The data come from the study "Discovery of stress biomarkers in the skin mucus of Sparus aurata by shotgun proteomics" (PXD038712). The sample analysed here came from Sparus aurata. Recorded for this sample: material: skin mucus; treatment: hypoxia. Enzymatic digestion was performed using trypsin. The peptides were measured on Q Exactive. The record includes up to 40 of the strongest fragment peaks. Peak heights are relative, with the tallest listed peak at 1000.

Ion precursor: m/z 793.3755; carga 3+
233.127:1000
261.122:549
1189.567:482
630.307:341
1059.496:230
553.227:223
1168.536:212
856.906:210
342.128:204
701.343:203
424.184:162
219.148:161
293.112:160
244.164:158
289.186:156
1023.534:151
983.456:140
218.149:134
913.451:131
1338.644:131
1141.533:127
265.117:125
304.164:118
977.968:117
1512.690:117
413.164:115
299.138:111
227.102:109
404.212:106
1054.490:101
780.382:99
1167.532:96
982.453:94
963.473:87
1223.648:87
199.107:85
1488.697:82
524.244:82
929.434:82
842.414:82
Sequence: PYYEITVGEHPEYVAPEDAAK
Confidence in the match: 0.99
Next best: nothing close
Chemical formula: C109H156N24O36 | Theoretical neutral mass: 2377.1114 Da | Error: -2.8 ppm | Intensity explained: 64% | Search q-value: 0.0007 | Species: Sparus aurata | Observed mass: 2377.105 Da | Order not fixed by the main ion series: P1-Y2, T6-V7, G8-E12, Y13-V14, P16-E17, A20-K21
What each peak is:
m/z 218.149: y2
m/z 289.186: y3
m/z 404.212: y4
m/z 630.307: y6
m/z 701.343: y7
m/z 963.473: y9
m/z 1512.690: y14
m/z 856.906: y16^2
m/z 913.451: y17^2
m/z 977.968: y18^2
m/z 1059.496: y19^2
m/z 261.122: b2
m/z 424.184: b3
m/z 553.227: b4
m/z 233.127: a2
m/z 199.107: internal PE-CO
m/z 227.102: internal PE
m/z 265.117: internal YE-CO
m/z 293.112: internal YE
m/z 342.128: internal PED
m/z 413.164: internal APED